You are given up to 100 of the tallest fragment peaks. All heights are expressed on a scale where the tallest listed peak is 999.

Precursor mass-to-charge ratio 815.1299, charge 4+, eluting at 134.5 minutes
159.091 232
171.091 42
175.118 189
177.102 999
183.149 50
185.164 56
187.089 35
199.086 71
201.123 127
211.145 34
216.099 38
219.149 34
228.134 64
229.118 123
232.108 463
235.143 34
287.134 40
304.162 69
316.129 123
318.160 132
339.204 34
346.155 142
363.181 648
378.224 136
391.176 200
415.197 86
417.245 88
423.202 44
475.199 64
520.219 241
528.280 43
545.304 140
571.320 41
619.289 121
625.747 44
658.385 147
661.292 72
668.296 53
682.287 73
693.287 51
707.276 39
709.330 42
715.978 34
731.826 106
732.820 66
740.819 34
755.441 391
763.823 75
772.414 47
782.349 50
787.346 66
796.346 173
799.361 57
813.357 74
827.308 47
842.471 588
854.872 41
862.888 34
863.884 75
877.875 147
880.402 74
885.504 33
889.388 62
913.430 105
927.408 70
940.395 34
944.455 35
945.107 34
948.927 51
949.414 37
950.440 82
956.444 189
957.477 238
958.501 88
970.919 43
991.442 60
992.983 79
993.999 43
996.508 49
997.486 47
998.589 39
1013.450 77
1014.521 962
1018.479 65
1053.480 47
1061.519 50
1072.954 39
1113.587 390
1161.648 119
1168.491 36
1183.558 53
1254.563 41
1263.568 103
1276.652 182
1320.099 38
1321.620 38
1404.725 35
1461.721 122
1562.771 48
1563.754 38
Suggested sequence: [Carbamidomethyl]-FWEVIC[Carbamidomethyl]DEHGIDHTGQYVGDSPLQLER
Confidence in the match: fair
Ions assigned:
159.091 → W immonium
175.118 → y1
177.102 → a1
183.149 → PL-CO internal
201.123 → EV-CO internal
211.145 → PL internal
229.118 → EV internal
287.134 → y2-NH3
304.162 → y2
316.129 → WE internal
339.204 → PLQ internal
363.181 → a2
378.224 → y6++
391.176 → b2
415.197 → WEV internal
417.245 → y3
423.202 → HGID internal
520.219 → b3
528.280 → y4-NH3
545.304 → y4
619.289 → b4
658.385 → y5
661.292 → b16+++
755.441 → y6
842.471 → y7
880.402 → y23+++
913.430 → y24+++
927.408 → b15++
956.444 → y25+++
991.442 → b16++
992.983 → y18++
996.508 → y9-H2O
997.486 → y9-NH3
1014.521 → y9
1018.479 → y26+++
1061.519 → y19++
1072.954 → b17++
1113.587 → y10
1183.558 → y21++
1254.563 → y22-H2O++
1263.568 → y22++
1276.652 → y11
1320.099 → y23++
1404.725 → y12
1461.721 → y13
1562.771 → y14

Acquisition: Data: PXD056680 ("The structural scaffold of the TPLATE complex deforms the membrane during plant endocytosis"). Source species: Arabidopsis thaliana. Protein digestion was performed with trypsin.